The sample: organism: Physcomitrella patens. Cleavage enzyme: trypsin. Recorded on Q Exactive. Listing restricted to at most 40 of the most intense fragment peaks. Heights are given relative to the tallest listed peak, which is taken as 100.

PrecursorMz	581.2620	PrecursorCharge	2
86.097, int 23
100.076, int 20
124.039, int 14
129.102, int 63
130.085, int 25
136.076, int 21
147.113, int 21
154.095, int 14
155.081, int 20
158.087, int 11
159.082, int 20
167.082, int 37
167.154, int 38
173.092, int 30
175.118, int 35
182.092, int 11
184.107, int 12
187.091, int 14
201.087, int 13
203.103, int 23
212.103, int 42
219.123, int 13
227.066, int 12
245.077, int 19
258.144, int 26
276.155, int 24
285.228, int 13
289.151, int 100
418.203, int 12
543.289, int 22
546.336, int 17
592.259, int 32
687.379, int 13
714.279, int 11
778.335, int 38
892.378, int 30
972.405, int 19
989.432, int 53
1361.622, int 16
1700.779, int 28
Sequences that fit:
* ATPNWSNDEK | 0.99
Chemical formula: C49H72N14O19
Calculated monoisotopic mass: 1160.5098 Da
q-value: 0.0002
Assignments: y1-H2O (129.102); y1-NH3 (130.085); y1 (147.113); b2-H2O (155.081); b2 (173.092); y2-H2O (258.144); y2 (276.155); y5 (592.259); internal PNWSND (714.279); y6 (778.335); y7 (892.378); y8-NH3 (972.405); y8 (989.432)